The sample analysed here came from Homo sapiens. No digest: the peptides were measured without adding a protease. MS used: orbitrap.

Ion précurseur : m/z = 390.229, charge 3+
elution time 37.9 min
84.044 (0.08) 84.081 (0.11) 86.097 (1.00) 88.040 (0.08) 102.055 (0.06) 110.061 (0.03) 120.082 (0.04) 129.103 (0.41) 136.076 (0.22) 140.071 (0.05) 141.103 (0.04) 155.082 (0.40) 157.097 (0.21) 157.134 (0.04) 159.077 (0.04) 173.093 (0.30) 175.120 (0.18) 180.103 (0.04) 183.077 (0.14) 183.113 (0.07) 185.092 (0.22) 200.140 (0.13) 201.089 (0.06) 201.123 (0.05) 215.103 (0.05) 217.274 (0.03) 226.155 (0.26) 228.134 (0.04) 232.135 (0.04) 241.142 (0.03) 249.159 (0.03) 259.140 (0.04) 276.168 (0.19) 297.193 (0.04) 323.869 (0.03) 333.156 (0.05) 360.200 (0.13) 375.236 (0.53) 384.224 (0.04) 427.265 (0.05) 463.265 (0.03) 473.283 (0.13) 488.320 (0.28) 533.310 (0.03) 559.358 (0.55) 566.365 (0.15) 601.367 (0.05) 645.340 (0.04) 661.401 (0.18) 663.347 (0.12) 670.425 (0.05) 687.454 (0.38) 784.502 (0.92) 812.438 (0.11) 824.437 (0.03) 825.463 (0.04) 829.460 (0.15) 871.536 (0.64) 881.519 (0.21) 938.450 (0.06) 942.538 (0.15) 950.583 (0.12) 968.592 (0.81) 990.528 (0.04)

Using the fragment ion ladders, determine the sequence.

The neutral mass is 1167.665 Da for the 3+ precursor at m/z 390.229.

Starting from water plus a proton (19.018), the y series reads from the C-terminus:
y1 175.120: +156.102 = R
y2 276.168: +101.048 = T
y3 375.236: +99.068 = V
y4 488.320: +113.084 = L/I
y5 559.358: +71.038 = A
y6 687.454: +128.096 = K
y7 784.502: +97.048 = P
y8 871.536: +87.034 = S
y9 968.592: +97.056 = P
From the last y ion to the intact peptide (MH+): 200.08 = a gap consistent with A + E, or C + P

From these steps alone: (200.08 Da)PSPKALVTR. Any L could be I.

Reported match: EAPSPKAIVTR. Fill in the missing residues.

EA accounts for the 200.08 gap (calc. 200.080).
The whole peptide comes to 1167.661 Da, against 1167.665 measured.

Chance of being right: 99%
Marked peaks: 84.04 (immonium E-H2O); 84.08 (immonium K-NH3); 86.10 (immonium L/I); 102.06 (a1); 157.10 (internal PS-CO); 173.09 (a2); 175.12 (y1); 183.08 (b2-H2O); 183.11 (internal VT-H2O); 185.09 (internal PS); 200.14 (internal KA); 201.09 (b2); 201.12 (internal VT); 226.16 (internal PK); 259.14 (y2-NH3); 276.17 (y2); 297.19 (internal PKA); 375.24 (y3); 384.22 (parent-H2O³⁺); 427.27 (y8-H2O²⁺); 488.32 (y4); 559.36 (y5); 663.35 (b7-H2O); 670.43 (y6-NH3); 687.45 (y6); 784.50 (y7); 871.54 (y8); 950.58 (y9-H2O); 968.59 (y9)